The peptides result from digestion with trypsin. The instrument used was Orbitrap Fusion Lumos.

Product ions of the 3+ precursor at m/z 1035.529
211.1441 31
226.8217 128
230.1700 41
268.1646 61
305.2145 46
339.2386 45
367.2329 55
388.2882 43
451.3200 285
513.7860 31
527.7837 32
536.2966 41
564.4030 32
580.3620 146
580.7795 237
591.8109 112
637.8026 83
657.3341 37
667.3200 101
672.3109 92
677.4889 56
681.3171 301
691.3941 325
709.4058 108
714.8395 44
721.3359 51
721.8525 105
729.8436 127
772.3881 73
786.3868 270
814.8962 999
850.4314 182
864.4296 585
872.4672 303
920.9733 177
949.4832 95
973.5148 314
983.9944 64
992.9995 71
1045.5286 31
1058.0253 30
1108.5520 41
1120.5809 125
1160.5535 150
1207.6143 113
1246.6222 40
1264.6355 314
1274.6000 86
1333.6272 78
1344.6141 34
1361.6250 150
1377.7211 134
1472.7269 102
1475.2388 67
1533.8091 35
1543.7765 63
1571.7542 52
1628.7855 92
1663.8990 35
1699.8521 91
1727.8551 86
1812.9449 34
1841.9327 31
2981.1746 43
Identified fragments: y1 +K(tmtpro) 451.3200, y2 +E 580.3620, y3 +T(fo) 709.4058, y4 +Y 872.4672, y5 +T 973.5148, y6 +F 1120.5809, y7 +S 1207.6143, y8 +G 1264.6355, y9 +I 1377.7211, y11 +GV 1533.8091, b5 1045.5286, b6 +D 1160.5535, b6++ 580.7795, b7 +N 1274.6000, b7++ 637.8026, b8 +S 1361.6250, b8++ 681.3171, b9++ +P 729.8436, b10 +L 1571.7542, b10++ 786.3868, b11 +G 1628.7855, b11++ 814.8962, b12 +V 1727.8551, b12++ 864.4296, b13++ +I 920.9733, b14++ +G 949.4832, b15++ +S 992.9995, y3-H2O 691.3941, y8-H2O 1246.6222, b8-H2O++ 672.3109, b9-NH3++ 721.3359, b15-H2O++ 983.9944, b16-NH3++ 1058.0253, b17-NH3++ 1108.5520, a8 1333.6272, a10 1543.7765, a12 1699.8521, internal PL 211.1441, internal PLG 268.1646, internal PLGV 367.2329, whole tag 305.2145
Peptide call: (tmtpro)-YRYEEDNSPLGVIGSFTYT(fo)EK(tmtpro), highly likely, 90%
Elemental formula: C128[13C]14H212N28[15N]4O45
Theoretical neutral mass: 3103.5635 Da
Intensity explained: 82%
Backbone bonds with an ion: 16 of 20
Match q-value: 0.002